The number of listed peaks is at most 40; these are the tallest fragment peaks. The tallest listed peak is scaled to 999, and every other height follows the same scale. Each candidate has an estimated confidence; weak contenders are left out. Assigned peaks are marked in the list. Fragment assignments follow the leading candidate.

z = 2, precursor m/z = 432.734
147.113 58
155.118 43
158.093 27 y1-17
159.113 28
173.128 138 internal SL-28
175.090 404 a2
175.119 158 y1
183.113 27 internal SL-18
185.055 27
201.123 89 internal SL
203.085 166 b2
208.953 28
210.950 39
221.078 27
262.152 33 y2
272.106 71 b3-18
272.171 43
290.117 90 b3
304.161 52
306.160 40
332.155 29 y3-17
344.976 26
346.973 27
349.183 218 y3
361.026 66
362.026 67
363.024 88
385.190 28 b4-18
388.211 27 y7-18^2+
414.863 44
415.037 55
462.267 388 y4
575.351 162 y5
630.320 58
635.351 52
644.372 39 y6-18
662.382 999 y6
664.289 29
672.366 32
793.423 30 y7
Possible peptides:
#1 AMSLLSSR, probability 0.99
Molecular formula: C35H65N11O12S
Monoisotopic mass: 863.4535 Da
From protein: Probable helicase senataxin (Setx, A2AKX3)
Protein's organism: Mus musculus
Precursor neutral mass: 863.453 Da

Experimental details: Sample organism: Mus musculus. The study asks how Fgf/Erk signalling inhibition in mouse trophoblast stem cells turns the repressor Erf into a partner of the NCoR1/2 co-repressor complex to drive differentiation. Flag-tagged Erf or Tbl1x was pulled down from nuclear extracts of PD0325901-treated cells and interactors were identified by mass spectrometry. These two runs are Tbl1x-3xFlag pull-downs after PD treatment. Conditions of this sample: strain: TSGFP trophoblast stem cell line; material: trophoblast stem cells; genotype: Tbl1x-3xFlag overexpression; treatment: PD0325901; dose: 3 µM; extract: anti-FLAG co-immunoprecipitation of nuclear extract, on-bead digest; method: Orbitrap Fusion Lumos. Proteins were proteolysed with trypsin. The peptide ions were fragmented by HCD.